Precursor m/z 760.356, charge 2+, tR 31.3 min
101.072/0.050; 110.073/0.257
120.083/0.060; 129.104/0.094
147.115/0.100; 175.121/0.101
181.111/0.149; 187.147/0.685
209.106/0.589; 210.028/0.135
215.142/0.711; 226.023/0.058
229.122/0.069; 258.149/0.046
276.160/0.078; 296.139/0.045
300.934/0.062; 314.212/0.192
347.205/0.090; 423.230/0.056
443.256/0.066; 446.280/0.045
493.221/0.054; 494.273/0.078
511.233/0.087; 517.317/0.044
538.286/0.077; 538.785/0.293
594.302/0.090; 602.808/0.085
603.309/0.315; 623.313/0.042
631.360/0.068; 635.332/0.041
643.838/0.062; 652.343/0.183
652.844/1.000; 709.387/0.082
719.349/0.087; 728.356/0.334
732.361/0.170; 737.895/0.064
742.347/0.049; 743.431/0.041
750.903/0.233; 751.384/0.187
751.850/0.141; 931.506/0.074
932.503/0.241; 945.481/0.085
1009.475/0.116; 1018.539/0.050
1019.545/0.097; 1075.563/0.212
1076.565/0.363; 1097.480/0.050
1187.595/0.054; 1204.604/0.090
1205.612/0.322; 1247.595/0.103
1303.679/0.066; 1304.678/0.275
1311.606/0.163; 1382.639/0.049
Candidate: HASNTPM[Oxidation]AAEAFEK
Reliability: almost certain, 99%
Modifications: oxidation on M7; Monoisotopic mass: 1518.6773 Da; Intensity explained: 27%; Bonds covered: 9 of 13; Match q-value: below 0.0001; Precursor neutral mass: 1518.697 Da; Stretches of unproven order: N4-T5, P6-A9
Annotation:
110.073 → immonium H
120.083 → immonium F
129.104 → y1-H2O
147.115 → y1
181.111 → a2
209.106 → b2
258.149 → y2-H2O
276.160 → y2
296.139 → b3
423.230 → y3
493.221 → b5-H2O
494.273 → y4
511.233 → b5
623.313 → y5
728.356 → precursor-CH4SO++
751.850 → precursor-NH3++
945.481 → y9-CH4SO
1009.475 → y9
1097.480 → b11
1311.606 → y12
1382.639 → y13

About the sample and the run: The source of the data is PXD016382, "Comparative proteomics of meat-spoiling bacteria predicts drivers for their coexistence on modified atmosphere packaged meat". Sample conditions: material: bacterial cells; medium: meat simulation medium; time: exponential growth phase. Protein digestion was performed with trypsin. Measured on Q Exactive HF-X (HCD).